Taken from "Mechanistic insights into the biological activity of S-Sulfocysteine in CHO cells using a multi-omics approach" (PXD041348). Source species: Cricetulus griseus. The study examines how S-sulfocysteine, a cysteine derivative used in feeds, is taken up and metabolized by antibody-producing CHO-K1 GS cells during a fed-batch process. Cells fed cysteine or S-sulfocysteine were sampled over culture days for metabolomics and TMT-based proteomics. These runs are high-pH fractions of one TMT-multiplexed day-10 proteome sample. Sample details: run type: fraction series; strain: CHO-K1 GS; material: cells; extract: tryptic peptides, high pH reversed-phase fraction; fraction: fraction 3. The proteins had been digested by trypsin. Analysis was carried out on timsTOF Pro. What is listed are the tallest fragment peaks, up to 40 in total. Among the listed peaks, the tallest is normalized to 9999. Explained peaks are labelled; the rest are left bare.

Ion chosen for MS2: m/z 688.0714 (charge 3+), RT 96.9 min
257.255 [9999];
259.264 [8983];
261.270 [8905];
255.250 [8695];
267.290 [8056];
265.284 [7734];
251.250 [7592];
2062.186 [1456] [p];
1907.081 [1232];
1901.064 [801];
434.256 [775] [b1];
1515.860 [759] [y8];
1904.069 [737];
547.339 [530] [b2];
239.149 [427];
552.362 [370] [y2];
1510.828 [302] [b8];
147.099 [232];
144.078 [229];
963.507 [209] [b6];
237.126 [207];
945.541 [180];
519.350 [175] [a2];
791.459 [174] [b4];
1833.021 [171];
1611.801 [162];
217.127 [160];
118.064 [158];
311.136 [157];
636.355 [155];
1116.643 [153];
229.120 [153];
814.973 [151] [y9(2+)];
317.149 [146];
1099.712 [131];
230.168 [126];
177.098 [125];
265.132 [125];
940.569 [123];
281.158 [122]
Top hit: [TMTpro]-ELPFGDK[TMTpro]DTK[TMTpro]
Chance of being right: 90%
Alternative assignments: none close
Intensity explained: 7%
Bond coverage: 5 of 9
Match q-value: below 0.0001
Neutral mass: 2061.192 Da
Residues the ladder does not order: P3-F4, G5-D6, K7-D8, T9-K10